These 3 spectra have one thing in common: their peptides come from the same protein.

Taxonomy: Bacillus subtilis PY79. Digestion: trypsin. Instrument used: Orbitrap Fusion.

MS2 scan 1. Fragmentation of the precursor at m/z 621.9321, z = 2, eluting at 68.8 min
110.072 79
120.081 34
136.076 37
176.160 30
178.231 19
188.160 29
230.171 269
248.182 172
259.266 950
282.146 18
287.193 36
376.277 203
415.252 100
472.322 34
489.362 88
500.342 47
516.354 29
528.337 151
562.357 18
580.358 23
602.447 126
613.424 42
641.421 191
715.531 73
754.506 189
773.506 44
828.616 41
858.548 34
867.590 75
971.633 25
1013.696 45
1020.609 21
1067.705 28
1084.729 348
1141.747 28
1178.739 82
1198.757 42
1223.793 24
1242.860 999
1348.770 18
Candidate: [TMT6plex]-GQLILIK[TMT6plex] (confident)
What each peak is: 230.171 = whole tag, 287.193 = b(1), 376.277 = y(1), 415.252 = b(2), 489.362 = y(2), 500.342 = a(3), 528.337 = b(3), 602.447 = y(3), 613.424 = parent-NH3²⁺, 641.421 = b(4), 715.531 = y(4), 754.506 = b(5), 828.616 = y(5), 867.590 = b(6), 1242.860 = parent

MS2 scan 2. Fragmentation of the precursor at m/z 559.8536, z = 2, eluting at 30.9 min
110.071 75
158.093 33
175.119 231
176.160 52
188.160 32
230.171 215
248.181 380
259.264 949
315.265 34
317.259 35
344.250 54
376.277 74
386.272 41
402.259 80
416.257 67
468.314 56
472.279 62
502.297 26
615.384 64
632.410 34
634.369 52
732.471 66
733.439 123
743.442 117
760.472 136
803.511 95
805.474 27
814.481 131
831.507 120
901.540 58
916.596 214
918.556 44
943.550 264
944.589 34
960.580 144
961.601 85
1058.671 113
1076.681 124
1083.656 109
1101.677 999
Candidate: [TMT6plex]-RVFQAIR (confident)
What each peak is: 158.093 = y(1)-NH3, 175.119 = y(1), 230.171 = whole tag, 386.272 = b(1), 416.257 = b(5)²⁺, 468.314 = b(2)-NH3, 615.384 = b(3)-NH3, 632.410 = b(3), 634.369 = y(5), 732.471 = a(4), 733.439 = y(6), 743.442 = b(4)-NH3, 760.472 = b(4), 803.511 = a(5), 814.481 = b(5)-NH3, 831.507 = b(5), 916.596 = a(6), 944.589 = b(6)

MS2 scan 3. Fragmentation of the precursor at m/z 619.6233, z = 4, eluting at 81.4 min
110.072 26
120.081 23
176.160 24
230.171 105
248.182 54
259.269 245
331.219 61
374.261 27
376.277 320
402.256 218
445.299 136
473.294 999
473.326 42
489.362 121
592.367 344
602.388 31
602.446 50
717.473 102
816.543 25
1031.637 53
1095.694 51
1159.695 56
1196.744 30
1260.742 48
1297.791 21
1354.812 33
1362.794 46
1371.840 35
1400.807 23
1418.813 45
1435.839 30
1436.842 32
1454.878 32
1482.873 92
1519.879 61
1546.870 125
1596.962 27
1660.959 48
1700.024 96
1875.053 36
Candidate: [TMT6plex]-M[Oxidation]K[TMT6plex]SPIQTTGQLVDLIK[TMT6plex] (confident)
What each peak is: 230.171 = whole tag, 376.277 = y(1), 489.362 = y(2), 602.446 = y(3), 717.473 = y(4), 816.543 = y(5), 1031.637 = b(5), 1095.694 = b(6)-CH4SO, 1159.695 = b(6), 1196.744 = b(7)-CH4SO, 1260.742 = b(7), 1297.791 = b(8)-CH4SO, 1354.812 = b(9)-CH4SO, 1400.807 = b(9)-H2O, 1418.813 = b(9), 1482.873 = b(10)-CH4SO, 1546.870 = b(10)

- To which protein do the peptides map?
  Ribosomal RNA small subunit methyltransferase H (rsmH, Q07876).

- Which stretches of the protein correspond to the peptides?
  GQLILIK (70-76), MKSPIQTTGQLVDLIK (172-187), RVFQAIR (204-210).

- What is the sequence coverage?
  The covered part amounts to 30 of 311 residues (10%).